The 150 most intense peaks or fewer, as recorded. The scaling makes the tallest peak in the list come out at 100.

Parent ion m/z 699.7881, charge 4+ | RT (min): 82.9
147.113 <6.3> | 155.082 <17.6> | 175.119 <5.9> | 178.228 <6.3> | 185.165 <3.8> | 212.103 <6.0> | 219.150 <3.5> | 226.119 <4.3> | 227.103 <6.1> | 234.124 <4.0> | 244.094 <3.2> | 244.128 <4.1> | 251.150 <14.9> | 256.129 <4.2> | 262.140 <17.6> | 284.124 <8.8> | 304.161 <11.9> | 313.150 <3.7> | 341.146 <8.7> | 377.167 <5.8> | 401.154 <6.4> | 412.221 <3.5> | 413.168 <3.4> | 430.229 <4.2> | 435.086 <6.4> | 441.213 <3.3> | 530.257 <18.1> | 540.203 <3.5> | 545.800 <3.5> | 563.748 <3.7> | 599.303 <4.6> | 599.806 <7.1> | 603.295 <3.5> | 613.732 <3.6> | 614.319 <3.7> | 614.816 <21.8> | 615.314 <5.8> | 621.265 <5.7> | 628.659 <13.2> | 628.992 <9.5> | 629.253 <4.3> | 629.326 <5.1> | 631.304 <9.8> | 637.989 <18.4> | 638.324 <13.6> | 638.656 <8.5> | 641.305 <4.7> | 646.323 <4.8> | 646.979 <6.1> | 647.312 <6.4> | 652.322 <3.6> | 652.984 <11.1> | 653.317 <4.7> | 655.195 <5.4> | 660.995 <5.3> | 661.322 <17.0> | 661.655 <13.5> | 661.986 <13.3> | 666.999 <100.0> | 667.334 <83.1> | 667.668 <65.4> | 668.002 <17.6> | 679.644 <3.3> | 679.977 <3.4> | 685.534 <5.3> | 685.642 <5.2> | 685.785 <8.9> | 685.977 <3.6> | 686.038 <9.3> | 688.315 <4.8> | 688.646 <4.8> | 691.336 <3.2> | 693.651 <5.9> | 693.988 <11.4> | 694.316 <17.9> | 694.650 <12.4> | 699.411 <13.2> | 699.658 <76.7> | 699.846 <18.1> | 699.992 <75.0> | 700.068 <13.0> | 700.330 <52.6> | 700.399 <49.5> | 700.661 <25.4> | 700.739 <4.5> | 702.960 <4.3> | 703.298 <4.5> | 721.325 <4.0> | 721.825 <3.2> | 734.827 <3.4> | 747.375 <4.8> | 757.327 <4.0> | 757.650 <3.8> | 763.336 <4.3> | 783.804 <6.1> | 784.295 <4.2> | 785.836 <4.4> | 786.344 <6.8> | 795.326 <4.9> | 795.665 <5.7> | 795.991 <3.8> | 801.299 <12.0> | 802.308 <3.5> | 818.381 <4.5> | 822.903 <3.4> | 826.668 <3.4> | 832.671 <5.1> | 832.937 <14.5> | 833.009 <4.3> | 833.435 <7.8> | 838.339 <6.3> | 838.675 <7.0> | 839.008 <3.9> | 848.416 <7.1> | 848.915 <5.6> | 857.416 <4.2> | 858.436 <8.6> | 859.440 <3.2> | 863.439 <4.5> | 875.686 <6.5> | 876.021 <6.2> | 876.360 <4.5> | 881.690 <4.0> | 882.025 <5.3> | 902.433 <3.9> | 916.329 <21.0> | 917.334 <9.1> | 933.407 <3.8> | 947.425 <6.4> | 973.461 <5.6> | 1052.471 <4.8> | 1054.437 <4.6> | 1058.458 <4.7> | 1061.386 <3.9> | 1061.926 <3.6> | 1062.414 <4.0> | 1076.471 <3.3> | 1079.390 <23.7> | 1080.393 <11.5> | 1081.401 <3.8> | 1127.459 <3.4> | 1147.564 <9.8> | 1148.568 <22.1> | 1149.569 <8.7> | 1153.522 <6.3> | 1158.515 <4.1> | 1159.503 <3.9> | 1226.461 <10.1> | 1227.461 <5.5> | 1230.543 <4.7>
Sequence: GPEENYSRPEAPNEFYDGDHDN[Deamidated]DK
Est. probability: 0.99
Molecular formula: C118H162N32O48
Error: +0.5 ppm
Explained intensity: 19%
Bond coverage: 17 of 23
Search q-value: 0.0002
Species: Mus musculus
Peak labels: 147.113 y1, 262.140 y2, 377.167 y3, 629.253 y5, 801.299 y7, 401.154 y7^2, 916.329 y8, 1079.390 y9, 540.203 y9^2, 1226.461 y10, 613.732 y10^2, 783.804 y13^2, 702.960 y18^3, 795.326 y20^3, 838.339 y21^3, 685.534 y23^4, 155.082 b2, 284.124 b3, 413.168 b4, 933.407 b8, 1159.503 b10, 1230.543 b11, 721.325 b13^2, 785.836 b14^2, 244.128 y2-H2O, 1061.386 y9-H2O, 256.129 a3, 341.146 internal PNE, 685.785 y23^4+i, 686.038 y23^4+2i, 703.298 y18^3+i, 721.825 b13^2+i, 786.344 b14^2+i, 795.665 y20^3+i, 802.308 y7+i, 838.675 y21^3+i, 839.008 y21^3+2i, 917.334 y8+i, 1080.393 y9+i, 1081.401 y9+2i, 1227.461 y10+i

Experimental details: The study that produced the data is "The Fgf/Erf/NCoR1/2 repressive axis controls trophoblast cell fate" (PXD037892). Species: Mus musculus. Sample conditions: strain: TSGFP trophoblast stem cell line; material: trophoblast stem cells; genotype: Tbl1x-3xFlag overexpression; treatment: PD0325901; dose: 3 µM; extract: anti-FLAG co-immunoprecipitation of nuclear extract, on-bead digest; method: Orbitrap Fusion Lumos. Cleavage enzyme: trypsin. The fragmentation method was HCD.